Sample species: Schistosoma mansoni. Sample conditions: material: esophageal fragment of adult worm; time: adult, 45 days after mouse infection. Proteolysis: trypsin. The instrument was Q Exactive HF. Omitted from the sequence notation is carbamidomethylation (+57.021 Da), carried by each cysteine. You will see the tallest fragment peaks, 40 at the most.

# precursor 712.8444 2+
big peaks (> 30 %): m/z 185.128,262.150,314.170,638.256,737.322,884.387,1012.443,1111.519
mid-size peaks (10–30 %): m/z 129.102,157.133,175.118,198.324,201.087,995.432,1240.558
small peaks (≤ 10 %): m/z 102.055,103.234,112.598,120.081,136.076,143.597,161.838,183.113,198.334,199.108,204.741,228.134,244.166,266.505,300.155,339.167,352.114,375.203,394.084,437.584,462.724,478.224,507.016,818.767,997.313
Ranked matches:
  LAEVQFVCTDSR (secure)
Formula: C60H97N17O21S
Calculated monoisotopic mass: 1423.6766 Da
Precursor mass error: -1.6 ppm
Matched intensity: 82%
Bonds covered: 9 of 11
From protein: PRKCSH domain-containing protein (A0A5K4FBY8)
Observed mass: 1423.674 Da
Matched peaks: E immonium = 102.055, F immonium = 120.081, a2 = 157.133, y1 = 175.118, b2 = 185.128, internal AE = 201.087, internal VQ = 228.134, y2 = 262.150, internal AEV = 300.155, b3 = 314.170, internal VQF = 375.203, y4 = 478.224, y5 = 638.256, y6 = 737.322, y7 = 884.387, y8-17 = 995.432, y8 = 1012.443, y9 = 1111.519, y10 = 1240.558